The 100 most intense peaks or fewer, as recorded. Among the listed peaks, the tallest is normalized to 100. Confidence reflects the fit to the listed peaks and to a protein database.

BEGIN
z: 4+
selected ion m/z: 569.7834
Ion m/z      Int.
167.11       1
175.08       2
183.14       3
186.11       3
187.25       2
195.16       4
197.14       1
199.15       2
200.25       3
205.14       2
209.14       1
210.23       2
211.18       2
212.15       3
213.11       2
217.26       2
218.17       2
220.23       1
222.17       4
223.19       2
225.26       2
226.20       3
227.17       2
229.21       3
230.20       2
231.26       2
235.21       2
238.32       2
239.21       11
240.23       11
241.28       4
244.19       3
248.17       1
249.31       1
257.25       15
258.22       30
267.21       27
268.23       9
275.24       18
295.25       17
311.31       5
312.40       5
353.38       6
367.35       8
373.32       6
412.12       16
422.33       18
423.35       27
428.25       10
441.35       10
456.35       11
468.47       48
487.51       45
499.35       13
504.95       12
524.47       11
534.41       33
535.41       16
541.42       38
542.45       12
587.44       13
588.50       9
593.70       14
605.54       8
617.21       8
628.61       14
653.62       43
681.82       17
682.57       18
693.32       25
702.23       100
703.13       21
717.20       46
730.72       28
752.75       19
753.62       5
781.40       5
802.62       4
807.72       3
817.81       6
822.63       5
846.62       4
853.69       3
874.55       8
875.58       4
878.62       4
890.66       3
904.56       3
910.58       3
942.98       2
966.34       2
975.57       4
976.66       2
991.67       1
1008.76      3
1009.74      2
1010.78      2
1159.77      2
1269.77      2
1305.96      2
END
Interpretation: [+57.0215]-KASGDKETPPAEGEGHEAPIAK - 0.30; else K[+57.0215]ASGDKETPPAEGEGHEAPIAK - 0.25; else KASGDKE[+57.0215]TPPAEGEGHEAPIAK - 0.20; else KASGDK[+57.0215]ETPPAEGEGHEAPIAK - 0.05; else anything else - 0.20
The doubt is over which residue is modified.
Neutral mass: 2275.104 Da
Fragment ions under the best match:
y14^2: 702.23
y14^3: 468.47
y13^2: 653.62
y15^2: 752.75
y8^2: 412.12
b2: 257.25
y6: 628.61
b17^3: 593.70
y5: 499.35
y10^2 or b15^3: 504.95
b2-18: 239.21
y4: 428.25
b8: 874.55
b18^3: 617.21
a4: 373.32
y8: 822.63
b8 isotope: 875.58
y10: 1008.76
a2: 229.21
y2-18: 200.25
b1: 186.11
y10 isotope: 1009.74

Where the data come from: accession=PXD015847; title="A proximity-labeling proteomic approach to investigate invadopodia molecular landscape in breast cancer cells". Source species: Homo sapiens. Recorded for this sample: strain: MDA-MB-231; material: cells; extract: avidin pulldown of biotinylated proteins. Enzyme used for proteolysis: trypsin. What were the spectra measured on? LTQ Orbitrap Velos. The fragment scans are low resolution (about ±0.5 m/z).